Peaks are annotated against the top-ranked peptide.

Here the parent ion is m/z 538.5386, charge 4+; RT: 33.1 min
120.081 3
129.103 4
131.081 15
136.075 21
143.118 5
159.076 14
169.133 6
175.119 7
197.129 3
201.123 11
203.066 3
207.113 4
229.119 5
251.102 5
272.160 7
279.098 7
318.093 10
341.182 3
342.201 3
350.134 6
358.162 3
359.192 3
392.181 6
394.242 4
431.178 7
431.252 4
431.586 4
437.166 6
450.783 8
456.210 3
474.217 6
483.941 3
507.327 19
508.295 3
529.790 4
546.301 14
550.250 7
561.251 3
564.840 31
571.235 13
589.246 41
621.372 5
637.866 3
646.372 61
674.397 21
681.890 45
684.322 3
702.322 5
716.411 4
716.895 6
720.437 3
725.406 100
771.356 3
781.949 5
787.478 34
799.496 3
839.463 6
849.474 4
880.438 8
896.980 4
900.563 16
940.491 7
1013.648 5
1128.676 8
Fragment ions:
175.119 → y1
546.301 → y4
674.397 → y5
787.478 → y6
394.242 → y6^2
900.563 → y7
450.783 → y7^2
1013.648 → y8
507.327 → y8^2
1128.676 → y9
564.840 → y9^2
646.372 → y10^2
431.252 → y10^3
681.890 → y11^2
725.406 → y12^2
483.941 → y12^3
781.949 → y13^2
839.463 → y14^2
896.980 → y15^2
940.491 → y16^2
159.076 → b2
272.160 → b3
359.192 → b4
474.217 → b5
589.246 → b6
716.895 → y12-NH3^2
341.182 → b4-H2O
456.210 → b5-H2O
571.235 → b6-H2O
684.322 → b7-H2O
771.356 → b8-H2O
131.081 → a2
561.251 → a6
201.123 → internal LS
203.066 → internal SD
229.119 → internal DI
251.102 → internal YD-CO
279.098 → internal YD
318.093 → internal SDD
342.201 → internal DLI
350.134 → internal AYD
392.181 → internal YDL
431.178 → internal LSDD
437.166 → internal SAYD
136.075 → imm(Y)
431.586 → y10^3 iso1
Call: TGLSDDISAYDLILKNKER - 0.99
PTMs: none | Elemental formula: C93H155N25O33 | Mass error: +1.6 ppm | Bonds covered: 15 of 18 | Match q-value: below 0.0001 | Taxon: Akkermansia muciniphila | Stretches of unproven order: T1-G2, N16-E18

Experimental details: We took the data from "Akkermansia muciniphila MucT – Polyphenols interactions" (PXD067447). The sample under study is from Akkermansia muciniphila ATCC BAA-835. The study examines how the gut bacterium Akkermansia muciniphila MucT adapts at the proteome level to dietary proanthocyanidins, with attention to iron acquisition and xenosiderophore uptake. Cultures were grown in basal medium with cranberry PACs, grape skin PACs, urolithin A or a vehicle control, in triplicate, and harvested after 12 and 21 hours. Sample conditions: strain: MucT (ATCC BAA-835); material: cells; medium: basal medium; treatment: vehicle control; time: 21 h. The digestion used trypsin. MS instrument: Orbitrap Exploris 480 | fragmentation: HCD.